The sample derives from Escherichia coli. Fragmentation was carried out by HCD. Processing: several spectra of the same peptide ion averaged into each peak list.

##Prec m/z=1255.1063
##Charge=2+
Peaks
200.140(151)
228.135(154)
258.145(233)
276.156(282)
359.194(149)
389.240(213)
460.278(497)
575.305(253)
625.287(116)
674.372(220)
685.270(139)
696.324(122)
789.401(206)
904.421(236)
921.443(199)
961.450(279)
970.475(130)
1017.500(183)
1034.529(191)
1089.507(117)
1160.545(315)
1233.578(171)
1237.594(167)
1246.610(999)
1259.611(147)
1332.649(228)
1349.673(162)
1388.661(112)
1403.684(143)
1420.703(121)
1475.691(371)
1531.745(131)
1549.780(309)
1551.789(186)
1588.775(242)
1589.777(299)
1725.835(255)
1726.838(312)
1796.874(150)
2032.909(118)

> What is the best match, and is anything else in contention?
QVIDDAAAHLSEVAQGDDVDAIEK
Confidence: 0.99

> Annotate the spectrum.
a2 200.140; b2 228.135; y2-H2O 258.145; y2 276.156; y3 389.240; y4 460.278; y5 575.305; b6-NH3 625.287; y6 674.372; b7-NH3 696.324; y7 789.401; y8 904.421; b9 921.443; y9 961.450; b10-NH3 1017.500; b10 1034.529; y10 1089.507; y11 1160.545; b12-NH3 1233.578; y12 1259.611; b13-NH3 1332.649; b13 1349.673; y13 1388.661; b14-NH3 1403.684; b14 1420.703; y14 1475.691; b15-NH3 1531.745; y15 1588.775; y15 isotope 1589.777; y16 1725.835; y16 isotope 1726.838; y17 1796.874; b20-NH3 2032.909

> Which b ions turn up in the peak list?
b2, b9, b10, b13 and b14.

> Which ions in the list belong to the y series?
y2, y3, y4, y5, y6, y7, y8, y9, y10, y11, y12, y13, y14, y15, y16 and y17.

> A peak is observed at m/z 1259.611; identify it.
Ion y12 is the peak at m/z 1259.611: the last 12 residues (VAQGDDVDAIEK), charge 1+.